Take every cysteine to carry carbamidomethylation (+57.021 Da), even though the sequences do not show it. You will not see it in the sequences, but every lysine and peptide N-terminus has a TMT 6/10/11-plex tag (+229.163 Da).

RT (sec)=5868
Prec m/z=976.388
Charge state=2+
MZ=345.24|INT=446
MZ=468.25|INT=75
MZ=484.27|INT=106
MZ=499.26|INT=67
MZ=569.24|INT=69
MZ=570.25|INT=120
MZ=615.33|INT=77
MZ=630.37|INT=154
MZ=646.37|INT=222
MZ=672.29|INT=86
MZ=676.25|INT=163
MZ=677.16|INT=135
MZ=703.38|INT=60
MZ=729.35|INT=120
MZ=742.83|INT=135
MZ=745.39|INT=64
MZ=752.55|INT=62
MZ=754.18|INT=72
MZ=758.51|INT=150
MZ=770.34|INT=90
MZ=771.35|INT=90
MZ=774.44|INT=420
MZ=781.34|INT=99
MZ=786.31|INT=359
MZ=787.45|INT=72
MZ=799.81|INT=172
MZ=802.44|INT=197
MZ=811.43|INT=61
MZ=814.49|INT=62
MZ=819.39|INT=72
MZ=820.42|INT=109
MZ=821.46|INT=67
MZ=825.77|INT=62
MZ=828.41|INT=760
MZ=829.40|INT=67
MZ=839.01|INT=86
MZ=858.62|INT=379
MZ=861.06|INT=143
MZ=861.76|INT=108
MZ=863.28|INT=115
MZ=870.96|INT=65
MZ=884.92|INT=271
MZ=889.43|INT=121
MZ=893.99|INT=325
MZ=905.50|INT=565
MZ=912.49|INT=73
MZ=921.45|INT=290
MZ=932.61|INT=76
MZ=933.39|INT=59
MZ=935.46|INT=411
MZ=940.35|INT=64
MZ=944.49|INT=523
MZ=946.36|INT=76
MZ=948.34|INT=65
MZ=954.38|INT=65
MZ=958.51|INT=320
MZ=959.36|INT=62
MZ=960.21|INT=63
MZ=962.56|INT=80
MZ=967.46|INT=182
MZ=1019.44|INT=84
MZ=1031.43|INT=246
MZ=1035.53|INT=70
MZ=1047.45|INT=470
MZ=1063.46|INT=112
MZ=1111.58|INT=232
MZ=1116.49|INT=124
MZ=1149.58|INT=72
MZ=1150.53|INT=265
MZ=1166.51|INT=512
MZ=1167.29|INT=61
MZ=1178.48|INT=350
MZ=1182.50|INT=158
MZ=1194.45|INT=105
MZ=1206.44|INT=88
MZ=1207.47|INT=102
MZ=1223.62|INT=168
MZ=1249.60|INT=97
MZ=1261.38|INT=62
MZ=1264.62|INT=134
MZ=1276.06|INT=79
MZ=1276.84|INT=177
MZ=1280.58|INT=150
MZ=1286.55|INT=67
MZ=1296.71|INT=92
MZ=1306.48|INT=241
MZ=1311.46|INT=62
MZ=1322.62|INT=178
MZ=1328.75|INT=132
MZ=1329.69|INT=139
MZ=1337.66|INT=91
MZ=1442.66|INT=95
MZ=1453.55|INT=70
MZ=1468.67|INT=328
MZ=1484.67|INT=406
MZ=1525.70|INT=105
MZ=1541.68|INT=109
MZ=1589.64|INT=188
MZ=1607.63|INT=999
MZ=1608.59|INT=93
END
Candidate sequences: {"DPGM[Oxidation]GAMGGM[Dioxidation]GGGMGGGMF": "medium", "DPGMGAMGGM[Dioxidation]GGGM[Oxidation]GGGMF": "very low"}
Neutral mass: 1950.761 Da
Peaks accounted for (best match):
ion	m/z
y5	468.25
y9	770.34
y12	1047.45
y13	1178.48
y14	1249.60
y15	1306.48
y16	1453.55
y18	1607.63
b1	345.24
b3	499.26
b4	646.37
b5	703.38
b6	774.44
b7	905.50
b8	962.56
b9	1019.44
b10	1182.50
b12	1296.71
b14	1484.67
b15	1541.68
y18-H2O	1589.64
b8-H2O	944.49
prec-H2O 2+	967.46
y18 isotope	1608.59

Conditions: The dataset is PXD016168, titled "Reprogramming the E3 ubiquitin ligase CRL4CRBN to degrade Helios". Taxonomy: Homo sapiens. The sample: run type: fraction series; strain: Jurkat; material: cells; health: T-cell acute lymphoblastic leukemia cell line; time: 4 hours; tmt channels: vehicle (DMSO) x3, ALV1 1 µM, ALV2 1 µM; fraction: 12. Protein cleavage by trypsin. These are CID spectra acquired on Orbitrap Fusion Lumos. Fragment m/z values are accurate only to about 0.5.